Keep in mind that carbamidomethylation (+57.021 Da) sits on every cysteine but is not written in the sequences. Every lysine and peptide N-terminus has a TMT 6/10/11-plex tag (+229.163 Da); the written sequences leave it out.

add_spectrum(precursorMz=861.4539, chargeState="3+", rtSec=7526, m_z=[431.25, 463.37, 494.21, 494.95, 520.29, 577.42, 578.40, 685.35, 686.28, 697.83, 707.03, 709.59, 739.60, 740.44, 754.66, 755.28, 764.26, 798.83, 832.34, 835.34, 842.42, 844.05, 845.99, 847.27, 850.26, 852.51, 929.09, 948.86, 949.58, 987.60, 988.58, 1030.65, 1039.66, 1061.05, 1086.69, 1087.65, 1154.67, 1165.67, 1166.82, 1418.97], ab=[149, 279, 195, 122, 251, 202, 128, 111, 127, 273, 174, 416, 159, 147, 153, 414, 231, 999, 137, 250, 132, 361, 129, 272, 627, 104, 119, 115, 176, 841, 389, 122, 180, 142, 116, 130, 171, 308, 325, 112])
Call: M(ox)TVPMMTQPSFVPADQLSK
How sure: toss-up
Competing matches: MTVPMM(ox)TQPSFVPADQLSK (long shot); MTVPM(ox)MTQPSFVPADQLSK (long shot)
Protein match: HECT E3 ubiquitin ligase (PAPYR_11101, A0ABQ8U8Q8)
Residues: 2154-2172
Species: Paratrimastix pyriformis
Precursor neutral mass: 2581.340 Da
Annotated peaks (first sequence):
ion	m/z
b12^2	798.83
y7	987.60
y11^2	709.59
y7 iso1	988.58
b8	1165.67
y2	463.37
b13^2	847.27
b3	577.42
y8	1086.69

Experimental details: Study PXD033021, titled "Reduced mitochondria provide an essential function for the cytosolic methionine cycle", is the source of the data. Sample from Paratrimastix pyriformis. Recorded for this sample: material: cells; tmt channels: differential centrifugation subcellular fractions (LOPIT). Protease for the digest: trypsin. Instrument: Orbitrap Fusion, CID. MS2 resolution: low (0.5 m/z tolerance).